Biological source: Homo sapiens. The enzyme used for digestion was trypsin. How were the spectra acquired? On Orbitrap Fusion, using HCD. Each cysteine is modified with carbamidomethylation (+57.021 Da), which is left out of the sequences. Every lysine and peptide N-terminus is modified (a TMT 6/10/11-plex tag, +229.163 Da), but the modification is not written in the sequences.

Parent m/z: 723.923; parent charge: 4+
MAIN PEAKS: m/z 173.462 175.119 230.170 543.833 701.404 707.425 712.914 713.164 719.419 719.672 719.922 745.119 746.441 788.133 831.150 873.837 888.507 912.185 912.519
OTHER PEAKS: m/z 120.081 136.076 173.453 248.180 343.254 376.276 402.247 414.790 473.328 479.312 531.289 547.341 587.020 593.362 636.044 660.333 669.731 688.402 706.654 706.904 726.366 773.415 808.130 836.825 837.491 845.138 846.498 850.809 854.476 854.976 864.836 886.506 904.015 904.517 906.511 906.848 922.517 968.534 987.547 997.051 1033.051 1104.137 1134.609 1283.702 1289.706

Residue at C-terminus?
R = arginine.

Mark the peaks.
120.081	imm(F)
175.119	y1
230.170	whole tag
343.254	b1
402.247	y3
414.790	b3++
479.312	b4++
531.289	y4
543.833	b5++
587.020	b9+++
593.362	b6++
636.044	b10+++
660.333	y5
669.731	b11+++
701.404	b8++
707.425	b12+++
719.419	parent-H2O++++
719.672	parent-NH3++++
719.922	parent-NH3++++ isotope
745.119	b13+++
746.441	y10++
773.415	y6
788.133	b14+++
808.130	y16+++
831.150	b15+++
850.809	y17+++
854.476	y12++
854.976	y12++ isotope
873.837	b16+++
886.506	y7
904.015	y13++
904.517	y13++ isotope
906.848	b17+++
968.534	y14++
987.547	y8
1033.051	y15++
1134.609	y9

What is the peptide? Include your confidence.
LQKEEVTDKFTLLEEQVR
P(correct): 0.99

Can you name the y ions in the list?
y1, y3, y4, y5, y6, y7, y8, y9, y10, y12, y13, y14, y15, y16 and y17.

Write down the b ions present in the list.
b1, b3, b4, b5, b6, b8, b9, b10, b11, b12, b13, b14, b15, b16 and b17.